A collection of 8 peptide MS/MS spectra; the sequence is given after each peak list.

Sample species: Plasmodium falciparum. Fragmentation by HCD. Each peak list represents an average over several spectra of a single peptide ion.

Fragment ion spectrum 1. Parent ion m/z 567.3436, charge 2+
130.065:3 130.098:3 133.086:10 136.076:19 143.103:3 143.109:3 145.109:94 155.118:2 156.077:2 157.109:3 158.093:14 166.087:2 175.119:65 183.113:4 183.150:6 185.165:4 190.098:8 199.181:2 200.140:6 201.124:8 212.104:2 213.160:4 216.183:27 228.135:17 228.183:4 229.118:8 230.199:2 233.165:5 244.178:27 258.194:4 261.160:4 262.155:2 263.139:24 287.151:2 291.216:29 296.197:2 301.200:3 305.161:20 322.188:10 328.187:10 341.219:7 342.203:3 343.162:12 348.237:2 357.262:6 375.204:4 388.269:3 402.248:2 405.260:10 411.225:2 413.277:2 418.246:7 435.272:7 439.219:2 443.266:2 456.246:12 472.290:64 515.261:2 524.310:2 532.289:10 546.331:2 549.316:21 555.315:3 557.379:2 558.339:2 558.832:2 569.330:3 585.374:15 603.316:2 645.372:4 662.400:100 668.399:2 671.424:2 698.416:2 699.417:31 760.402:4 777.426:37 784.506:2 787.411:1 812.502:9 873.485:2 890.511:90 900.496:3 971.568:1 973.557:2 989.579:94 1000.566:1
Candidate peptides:
1. (itraq4)-VLDINLFR, firm, 99%
Mods: an iTRAQ 4-plex tag on the N-terminus; Explained intensity: 72%
Interpreted peaks: 175.119 is y1 | 322.188 is y2 | 435.272 is y3 | 549.316 is y4 | 662.400 is y5 | 777.426 is y6 | 890.511 is y7 | 244.178 is b1 | 357.262 is b2 | 472.290 is b3 | 585.374 is b4 | 699.417 is b5 | 812.502 is b6 | 157.109 is y1-H2O | 158.093 is y1-NH3 | 305.161 is y2-NH3 | 418.246 is y3-NH3 | 532.289 is y4-NH3 | 645.372 is y5-NH3 | 760.402 is y6-NH3 | 873.485 is y7-NH3 | 216.183 is a1 | 557.379 is a4 | 671.424 is a5 | 784.506 is a6 | 558.339 is prec-H2O^2+ | 558.832 is prec-NH3^2+ | 200.140 is internal-IN-CO | 201.124 is internal-LD-CO | 228.135 is internal-IN | 229.118 is internal-LD | 233.165 is internal-LF-CO | 261.160 is internal-LF | 341.219 is internal-INL | 342.203 is internal-LDI | 343.162 is internal-DIN | 375.204 is internal-NLF | 456.246 is internal-LDIN | 145.109 is intact tag

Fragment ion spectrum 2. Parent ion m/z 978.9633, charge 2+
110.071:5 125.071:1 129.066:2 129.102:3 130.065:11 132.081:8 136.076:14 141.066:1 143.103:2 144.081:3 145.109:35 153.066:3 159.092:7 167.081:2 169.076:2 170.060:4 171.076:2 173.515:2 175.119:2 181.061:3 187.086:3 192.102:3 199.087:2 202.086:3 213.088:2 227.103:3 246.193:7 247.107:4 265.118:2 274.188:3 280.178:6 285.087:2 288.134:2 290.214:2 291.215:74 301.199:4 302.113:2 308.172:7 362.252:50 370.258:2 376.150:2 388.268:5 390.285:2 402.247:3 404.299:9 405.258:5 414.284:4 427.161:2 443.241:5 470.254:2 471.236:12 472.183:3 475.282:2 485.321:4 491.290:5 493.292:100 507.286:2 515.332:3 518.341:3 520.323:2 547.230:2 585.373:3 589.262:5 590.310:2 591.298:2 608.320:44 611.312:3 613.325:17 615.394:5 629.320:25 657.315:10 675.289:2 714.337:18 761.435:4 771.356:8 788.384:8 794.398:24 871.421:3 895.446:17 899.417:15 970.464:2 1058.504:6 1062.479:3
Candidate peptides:
1. (itraq4)-YYWGGQYTWDMAK(itraq4), firm, 99%
Mods: an iTRAQ 4-plex tag on the N-terminus and an iTRAQ 4-plex tag on K13; Explained intensity: 72%
Interpreted peaks: 291.215 is y1 | 362.252 is y2 | 493.292 is y3 | 608.320 is y4 | 794.398 is y5 | 895.446 is y6 | 1058.504 is y7 | 308.172 is b1 | 471.236 is b2 | 657.315 is b3 | 714.337 is b4 | 771.356 is b5 | 899.417 is b6 | 1062.479 is b7 | 274.188 is y1-NH3 | 475.282 is y3-H2O | 590.310 is y4-H2O | 591.298 is y4-NH3 | 280.178 is a1 | 443.241 is a2 | 629.320 is a3 | 871.421 is a6 | 247.107 is internal-YT-H2O | 265.118 is internal-YT | 288.134 is internal-TW | 302.113 is internal-WD | 136.076 is immonium Y | 159.092 is immonium W | 145.109 is intact tag

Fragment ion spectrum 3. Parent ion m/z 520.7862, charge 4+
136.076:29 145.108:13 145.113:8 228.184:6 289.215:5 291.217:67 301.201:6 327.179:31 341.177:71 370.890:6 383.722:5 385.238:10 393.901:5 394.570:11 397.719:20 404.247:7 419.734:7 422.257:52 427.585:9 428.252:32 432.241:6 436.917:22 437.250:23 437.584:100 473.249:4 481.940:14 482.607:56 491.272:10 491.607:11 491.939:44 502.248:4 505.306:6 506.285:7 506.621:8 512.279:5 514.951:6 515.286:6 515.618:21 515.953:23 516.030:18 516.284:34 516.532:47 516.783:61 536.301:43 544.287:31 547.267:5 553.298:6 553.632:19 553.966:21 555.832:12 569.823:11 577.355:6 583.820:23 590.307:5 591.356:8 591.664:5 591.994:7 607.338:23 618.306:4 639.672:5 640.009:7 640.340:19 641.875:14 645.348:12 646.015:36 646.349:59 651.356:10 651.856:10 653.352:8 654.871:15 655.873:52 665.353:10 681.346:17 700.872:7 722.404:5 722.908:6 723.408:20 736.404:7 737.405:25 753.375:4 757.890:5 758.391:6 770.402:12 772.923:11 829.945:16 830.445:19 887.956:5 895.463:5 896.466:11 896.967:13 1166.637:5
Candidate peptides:
1. (itraq4)-YEK(itraq4)EK(itraq4)AEYANMK(itraq4), firm, 99%
Mods: an iTRAQ 4-plex tag on the N-terminus, an iTRAQ 4-plex tag on K3, an iTRAQ 4-plex tag on K5 and an iTRAQ 4-plex tag on K12; Explained intensity: 50%
Interpreted peaks: 291.217 is y1 | 422.257 is y2 | 536.301 is y3 | 607.338 is y4 | 770.402 is y5 | 591.664 is y11^3+ | 419.734 is b4^2+ | 555.832 is b5^2+ | 370.890 is b5^3+ | 591.356 is b6^2+ | 394.570 is b6^3+ | 655.873 is b7^2+ | 437.584 is b7^3+ | 737.405 is b8^2+ | 491.939 is b8^3+ | 772.923 is b9^2+ | 515.618 is b9^3+ | 829.945 is b10^2+ | 553.632 is b10^3+ | 895.463 is b11^2+ | 404.247 is y2-H2O | 590.307 is y4-NH3 | 753.375 is y5-NH3 | 516.284 is prec-H2O^4+ | 516.532 is prec-NH3^4+ | 136.076 is immonium Y | 145.108 is intact tag | 515.953 is b9^3+ 13C | 516.783 is prec-NH3^4+ 13C | 553.966 is b10^3+ 13C | 591.994 is y11^3+ 13C | 830.445 is b10^2+ 13C

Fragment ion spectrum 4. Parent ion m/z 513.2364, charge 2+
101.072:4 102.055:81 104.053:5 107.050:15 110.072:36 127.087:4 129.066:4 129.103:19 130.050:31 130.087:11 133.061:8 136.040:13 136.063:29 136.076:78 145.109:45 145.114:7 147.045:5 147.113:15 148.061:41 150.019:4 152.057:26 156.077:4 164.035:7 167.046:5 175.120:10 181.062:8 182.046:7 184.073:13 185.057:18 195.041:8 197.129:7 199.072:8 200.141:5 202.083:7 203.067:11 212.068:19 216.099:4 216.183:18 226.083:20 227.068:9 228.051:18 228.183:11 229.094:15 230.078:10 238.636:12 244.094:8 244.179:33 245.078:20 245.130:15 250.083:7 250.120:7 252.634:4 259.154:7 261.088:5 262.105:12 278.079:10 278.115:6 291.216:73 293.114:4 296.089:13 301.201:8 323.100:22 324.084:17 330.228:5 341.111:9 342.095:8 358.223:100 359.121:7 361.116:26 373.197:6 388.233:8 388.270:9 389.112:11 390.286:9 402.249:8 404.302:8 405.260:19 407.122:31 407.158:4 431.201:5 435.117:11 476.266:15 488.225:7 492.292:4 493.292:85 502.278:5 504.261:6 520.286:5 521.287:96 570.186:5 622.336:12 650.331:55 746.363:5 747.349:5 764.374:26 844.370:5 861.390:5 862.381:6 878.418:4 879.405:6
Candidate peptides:
1. (itraq4)-VNYENNE, firm, 99%
Mods: an iTRAQ 4-plex tag on the N-terminus; Explained intensity: 47%
Interpreted peaks: 148.061 is y1 | 262.105 is y2 | 244.179 is b1 | 358.223 is b2 | 521.287 is b3 | 650.331 is b4 | 764.374 is b5 | 878.418 is b6 | 130.050 is y1-H2O | 244.094 is y2-H2O | 245.078 is y2-NH3 | 359.121 is y3-NH3 | 504.261 is b3-NH3 | 746.363 is b5-H2O | 747.349 is b5-NH3 | 861.390 is b6-NH3 | 216.183 is a1 | 330.228 is a2 | 493.292 is a3 | 622.336 is a4 | 407.158 is internal-NYE | 102.055 is immonium E | 136.076 is immonium Y | 145.109 is intact tag

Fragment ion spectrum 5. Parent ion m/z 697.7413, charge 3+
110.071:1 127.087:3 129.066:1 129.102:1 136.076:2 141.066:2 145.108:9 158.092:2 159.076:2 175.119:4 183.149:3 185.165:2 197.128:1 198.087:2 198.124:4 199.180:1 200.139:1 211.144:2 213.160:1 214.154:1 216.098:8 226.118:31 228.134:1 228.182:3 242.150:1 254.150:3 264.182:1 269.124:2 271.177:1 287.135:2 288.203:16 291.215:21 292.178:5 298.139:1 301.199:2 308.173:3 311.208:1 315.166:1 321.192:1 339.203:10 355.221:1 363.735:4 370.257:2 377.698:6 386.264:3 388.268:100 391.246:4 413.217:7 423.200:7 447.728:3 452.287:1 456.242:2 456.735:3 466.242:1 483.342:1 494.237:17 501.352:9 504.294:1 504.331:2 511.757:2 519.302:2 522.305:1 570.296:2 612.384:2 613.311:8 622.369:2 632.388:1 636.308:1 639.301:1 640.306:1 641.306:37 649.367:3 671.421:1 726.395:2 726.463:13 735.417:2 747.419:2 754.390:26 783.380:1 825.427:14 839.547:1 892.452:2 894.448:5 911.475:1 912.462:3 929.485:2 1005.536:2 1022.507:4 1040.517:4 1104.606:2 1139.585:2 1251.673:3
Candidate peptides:
1. (itraq4)-YDAFLASQVILPQIPK(itraq4), firm, 99%
Mods: an iTRAQ 4-plex tag on the N-terminus and an iTRAQ 4-plex tag on K16; Explained intensity: 77%
Interpreted peaks: 291.215 is y1 | 388.268 is y2 | 501.352 is y3 | 726.463 is y5 | 363.735 is y5^2+ | 839.547 is y6 | 308.173 is b1 | 423.200 is b2 | 494.237 is b3 | 641.306 is b4 | 754.390 is b5 | 825.427 is b6 | 912.462 is b7 | 1040.517 is b8 | 1139.585 is b9 | 370.257 is y2-H2O | 483.342 is y3-H2O | 612.384 is y4-NH3 | 355.221 is y5-NH3^2+ | 894.448 is b7-H2O | 1022.507 is b8-H2O | 466.242 is a3 | 613.311 is a4 | 726.395 is a5 | 141.066 is internal-AS-H2O | 159.076 is internal-AS | 183.149 is internal-LP-CO | 185.165 is internal-VI-CO | 198.087 is internal-SQ-H2O | 198.124 is internal-PQ-CO | 200.139 is internal-QV-CO | 211.144 is internal-LP | 213.160 is internal-VI | 214.154 is internal-QI-CO | 216.098 is internal-SQ | 226.118 is internal-PQ | 228.134 is internal-QV | 242.150 is internal-QI | 269.124 is internal-ASQ-H2O | 287.135 is internal-ASQ | 315.166 is internal-SQV | 339.203 is internal-LPQ | 452.287 is internal-ILPQ | 136.076 is immonium Y | 145.108 is intact tag

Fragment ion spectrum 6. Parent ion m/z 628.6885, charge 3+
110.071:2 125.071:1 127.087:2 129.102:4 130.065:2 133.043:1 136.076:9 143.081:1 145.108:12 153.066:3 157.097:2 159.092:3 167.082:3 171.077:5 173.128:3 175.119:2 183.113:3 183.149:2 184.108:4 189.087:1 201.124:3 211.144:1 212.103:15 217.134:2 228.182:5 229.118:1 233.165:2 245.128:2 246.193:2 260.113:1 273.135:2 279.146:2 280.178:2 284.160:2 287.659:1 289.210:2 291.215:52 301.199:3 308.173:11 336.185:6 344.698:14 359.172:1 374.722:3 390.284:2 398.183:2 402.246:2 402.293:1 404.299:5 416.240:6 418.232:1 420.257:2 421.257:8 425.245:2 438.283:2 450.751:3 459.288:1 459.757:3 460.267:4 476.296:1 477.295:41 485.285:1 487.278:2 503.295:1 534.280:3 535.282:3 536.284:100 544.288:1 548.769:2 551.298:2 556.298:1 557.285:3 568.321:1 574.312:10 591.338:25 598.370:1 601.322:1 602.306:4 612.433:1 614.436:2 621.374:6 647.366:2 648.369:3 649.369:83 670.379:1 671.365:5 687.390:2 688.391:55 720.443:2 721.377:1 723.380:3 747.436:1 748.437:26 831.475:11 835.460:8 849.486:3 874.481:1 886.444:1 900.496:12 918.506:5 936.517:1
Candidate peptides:
1. (itraq4)-YIDIVTSLFPNWK(itraq4), firm, 99%
Mods: an iTRAQ 4-plex tag on the N-terminus and an iTRAQ 4-plex tag on K13; Explained intensity: 80%
Interpreted peaks: 291.215 is y1 | 477.295 is y2 | 591.338 is y3 | 688.391 is y4 | 344.698 is y4^2+ | 835.460 is y5 | 418.232 is y5^2+ | 308.173 is b1 | 421.257 is b2 | 536.284 is b3 | 649.369 is b4 | 748.437 is b5 | 849.486 is b6 | 936.517 is b7 | 459.288 is y2-H2O | 460.267 is y2-NH3 | 574.312 is y3-NH3 | 287.659 is y3-NH3^2+ | 670.379 is y4-H2O | 671.365 is y4-NH3 | 336.185 is y4-NH3^2+ | 831.475 is b6-H2O | 918.506 is b7-H2O | 280.178 is a1 | 621.374 is a4 | 720.443 is a5 | 171.077 is internal-TS-H2O | 173.128 is internal-VT-CO | 183.113 is internal-VT-H2O | 184.108 is internal-PN-CO | 189.087 is internal-TS | 201.124 is internal-VT | 212.103 is internal-PN | 217.134 is internal-FP-CO | 229.118 is internal-ID | 245.128 is internal-FP | 359.172 is internal-FPN | 398.183 is internal-PNW | 136.076 is immonium Y | 159.092 is immonium W | 145.108 is intact tag

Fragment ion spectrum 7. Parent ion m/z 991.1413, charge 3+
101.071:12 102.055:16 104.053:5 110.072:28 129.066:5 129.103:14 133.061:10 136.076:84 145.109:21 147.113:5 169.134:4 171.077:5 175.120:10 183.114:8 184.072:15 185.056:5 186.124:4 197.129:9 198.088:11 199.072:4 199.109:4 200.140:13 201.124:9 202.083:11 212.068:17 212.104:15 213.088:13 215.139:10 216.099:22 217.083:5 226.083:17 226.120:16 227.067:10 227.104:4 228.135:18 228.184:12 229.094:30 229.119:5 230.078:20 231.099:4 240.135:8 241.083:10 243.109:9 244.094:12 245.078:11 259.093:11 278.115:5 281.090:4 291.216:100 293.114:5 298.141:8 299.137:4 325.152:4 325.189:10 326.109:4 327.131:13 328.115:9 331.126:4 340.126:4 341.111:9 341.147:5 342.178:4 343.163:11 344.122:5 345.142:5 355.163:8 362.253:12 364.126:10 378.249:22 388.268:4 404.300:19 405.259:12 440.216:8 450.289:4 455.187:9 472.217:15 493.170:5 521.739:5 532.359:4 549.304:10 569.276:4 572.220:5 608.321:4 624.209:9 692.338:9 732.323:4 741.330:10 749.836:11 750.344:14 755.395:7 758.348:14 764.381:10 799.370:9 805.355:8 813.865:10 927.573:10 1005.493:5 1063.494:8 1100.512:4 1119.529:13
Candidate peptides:
1. (itraq4)-TTENNNHSLNDNQLLNYSFDMAK(itraq4), good, 90%
Mods: an iTRAQ 4-plex tag on the N-terminus and an iTRAQ 4-plex tag on K23; Explained intensity: 36%
Interpreted peaks: 291.216 is y1 | 362.253 is y2 | 608.321 is y4 | 755.395 is y5 | 1005.493 is y7 | 1119.529 is y8 | 521.739 is b8^2+ | 749.836 is b12^2+ | 813.865 is b13^2+ | 569.276 is b9-H2O^2+ | 741.330 is b12-NH3^2+ | 805.355 is b13-NH3^2+ | 1100.512 is b18-NH3^2+ | 327.131 is internal-TEN-H2O | 343.163 is internal-LND | 344.122 is internal-NDN | 345.142 is internal-TEN | 101.071 is immonium Q | 102.055 is immonium E | 104.053 is immonium M | 110.072 is immonium H | 136.076 is immonium Y | 145.109 is intact tag | 750.344 is b12^2+ 13C

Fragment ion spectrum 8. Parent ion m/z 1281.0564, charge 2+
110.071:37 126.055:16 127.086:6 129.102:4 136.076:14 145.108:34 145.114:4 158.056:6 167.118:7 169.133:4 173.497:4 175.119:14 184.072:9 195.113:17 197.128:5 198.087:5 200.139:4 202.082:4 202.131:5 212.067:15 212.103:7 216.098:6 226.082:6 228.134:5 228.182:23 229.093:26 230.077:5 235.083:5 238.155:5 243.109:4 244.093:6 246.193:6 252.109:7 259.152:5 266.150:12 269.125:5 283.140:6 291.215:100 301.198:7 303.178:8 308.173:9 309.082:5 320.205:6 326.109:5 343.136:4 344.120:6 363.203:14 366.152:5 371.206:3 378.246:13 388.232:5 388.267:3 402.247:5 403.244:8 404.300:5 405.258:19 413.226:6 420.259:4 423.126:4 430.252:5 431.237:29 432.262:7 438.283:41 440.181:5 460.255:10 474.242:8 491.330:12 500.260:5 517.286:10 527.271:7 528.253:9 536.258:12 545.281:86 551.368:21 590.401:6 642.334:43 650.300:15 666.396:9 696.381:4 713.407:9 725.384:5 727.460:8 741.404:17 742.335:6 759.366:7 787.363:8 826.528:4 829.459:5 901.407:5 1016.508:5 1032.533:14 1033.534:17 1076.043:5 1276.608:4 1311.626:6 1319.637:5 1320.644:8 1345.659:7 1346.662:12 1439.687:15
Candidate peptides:
1. (itraq4)-YNNNHNNNDDDEEYDIFK(itraq4), firm, 99%
Mods: an iTRAQ 4-plex tag on the N-terminus and an iTRAQ 4-plex tag on K18; Explained intensity: 30%
Interpreted peaks: 291.215 is y1 | 438.283 is y2 | 551.368 is y3 | 666.396 is y4 | 829.459 is y5 | 308.173 is b1 | 536.258 is b3 | 650.300 is b4 | 787.363 is b5 | 901.407 is b6 | 759.366 is a5 | 343.136 is internal-NNN | 344.120 is internal-NND | 366.152 is internal-NNH | 110.071 is immonium H | 136.076 is immonium Y | 145.108 is intact tag